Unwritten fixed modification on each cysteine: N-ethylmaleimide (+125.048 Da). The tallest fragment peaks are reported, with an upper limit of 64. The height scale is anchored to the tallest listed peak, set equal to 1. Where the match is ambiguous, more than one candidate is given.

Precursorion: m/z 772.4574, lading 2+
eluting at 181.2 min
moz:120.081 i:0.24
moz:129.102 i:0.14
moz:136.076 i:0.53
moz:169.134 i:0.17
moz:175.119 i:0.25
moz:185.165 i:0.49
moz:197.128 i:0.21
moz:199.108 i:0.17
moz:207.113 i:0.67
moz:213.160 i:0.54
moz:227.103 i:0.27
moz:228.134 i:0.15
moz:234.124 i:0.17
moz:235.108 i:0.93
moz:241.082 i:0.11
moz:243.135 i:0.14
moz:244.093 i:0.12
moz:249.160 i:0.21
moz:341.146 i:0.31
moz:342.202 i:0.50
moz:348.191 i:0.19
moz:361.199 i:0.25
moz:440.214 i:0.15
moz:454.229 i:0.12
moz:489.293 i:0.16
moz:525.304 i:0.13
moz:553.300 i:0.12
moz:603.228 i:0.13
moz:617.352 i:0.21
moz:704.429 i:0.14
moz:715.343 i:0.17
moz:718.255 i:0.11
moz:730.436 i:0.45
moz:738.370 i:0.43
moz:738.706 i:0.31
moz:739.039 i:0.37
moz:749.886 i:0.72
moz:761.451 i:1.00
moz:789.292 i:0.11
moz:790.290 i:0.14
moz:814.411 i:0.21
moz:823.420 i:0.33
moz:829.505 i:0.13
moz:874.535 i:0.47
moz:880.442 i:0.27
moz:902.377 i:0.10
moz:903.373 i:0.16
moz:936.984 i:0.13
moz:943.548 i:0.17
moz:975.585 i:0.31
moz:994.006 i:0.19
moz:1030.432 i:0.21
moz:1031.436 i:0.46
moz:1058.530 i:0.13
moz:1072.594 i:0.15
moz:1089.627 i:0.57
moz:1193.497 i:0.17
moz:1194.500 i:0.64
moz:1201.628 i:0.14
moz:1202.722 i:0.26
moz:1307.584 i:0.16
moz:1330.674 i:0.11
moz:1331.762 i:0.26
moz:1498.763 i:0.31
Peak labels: y1+ at 175.119, y6+ at 704.429, y7+ at 761.451, y8+ at 874.535, y9+ at 975.585, y10+ at 1089.627, y11+ at 1202.722, y12+ at 1331.762, b2+ at 213.160, b3+ at 342.202, y10-NH3+ at 1072.594, a2+ at 185.165
Assignment: VLELNTIGTTTLLR - 0.99
PTMs: none | Monoisotopic mass: 1542.8981 Da | Matched intensity: 28% | Backbone bonds with an ion: 8 of 13 | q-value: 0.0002 | From protein: Mitochondrial proton/calcium exchanger protein (Letm1, P91927) | Protein positions: 360-373 | Protein's organism: Drosophila melanogaster | Observed mass: 1542.900 Da | Residues the ladder does not order: V1-L2, T9-L13
Probable second peptide in the scan: VPENINFPAEEENVLQKWR [z=3] - b2+ at 197.128, y2+ at 361.199, b4+ at 440.214, y3+ at 489.293, b5+ at 553.300, y4+ at 617.352, y5+ at 730.436, b7+ at 814.411, y6+ at 829.505, y7+ at 943.548, y9+ at 1201.628, y10+ at 1330.674, y12+ at 1498.763

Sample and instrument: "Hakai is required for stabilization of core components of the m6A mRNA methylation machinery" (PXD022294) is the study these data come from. The material is from Drosophila melanogaster. Sample conditions: strain: S2R+; material: cells; genotype: control knockdown (lacZ dsRNA). The sample was digested using trypsin. The fragmentation method was HCD, and the measurements were made on Q Exactive Plus.